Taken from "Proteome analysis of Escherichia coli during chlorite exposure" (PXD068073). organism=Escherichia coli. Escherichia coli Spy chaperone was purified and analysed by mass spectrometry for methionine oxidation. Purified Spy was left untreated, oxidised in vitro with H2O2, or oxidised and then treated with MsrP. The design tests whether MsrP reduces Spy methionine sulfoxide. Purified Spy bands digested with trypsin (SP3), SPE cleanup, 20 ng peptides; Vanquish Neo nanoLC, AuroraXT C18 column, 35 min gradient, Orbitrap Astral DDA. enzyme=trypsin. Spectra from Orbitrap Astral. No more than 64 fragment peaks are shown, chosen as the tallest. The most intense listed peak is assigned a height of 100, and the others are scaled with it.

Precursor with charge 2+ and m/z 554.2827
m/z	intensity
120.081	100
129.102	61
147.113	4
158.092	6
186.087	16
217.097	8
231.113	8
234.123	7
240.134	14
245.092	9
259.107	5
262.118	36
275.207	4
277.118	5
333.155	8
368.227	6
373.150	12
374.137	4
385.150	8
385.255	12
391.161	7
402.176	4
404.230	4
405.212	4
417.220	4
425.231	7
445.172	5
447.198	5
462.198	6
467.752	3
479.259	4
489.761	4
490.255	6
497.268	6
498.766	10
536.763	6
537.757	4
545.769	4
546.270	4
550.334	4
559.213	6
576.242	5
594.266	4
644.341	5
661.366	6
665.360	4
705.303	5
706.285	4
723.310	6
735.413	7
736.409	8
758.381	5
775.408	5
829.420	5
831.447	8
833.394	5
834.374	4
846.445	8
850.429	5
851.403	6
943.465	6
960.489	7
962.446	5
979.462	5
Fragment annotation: 147.113: y1+ | 405.212: y3+ | 851.403: y7+ | 979.462: y8+ | 404.230: b3+ | 850.429: b7+ | 129.102: y1-H2O+ | 834.374: y7-NH3+ | 962.446: y8-NH3+ | 240.134: b2-NH3+ | 833.394: b7-NH3+ | 545.769: p-NH3++ | 333.155: int(FNA) | 373.150: int(NFE[-18.0106]) | 447.198: int(FNAN) | 120.081: immonium F | 546.270: p-NH3++ M+1
Top hit: KQFNANFE[-18.0106]K [moderate]
Neutral mass: 1106.551 Da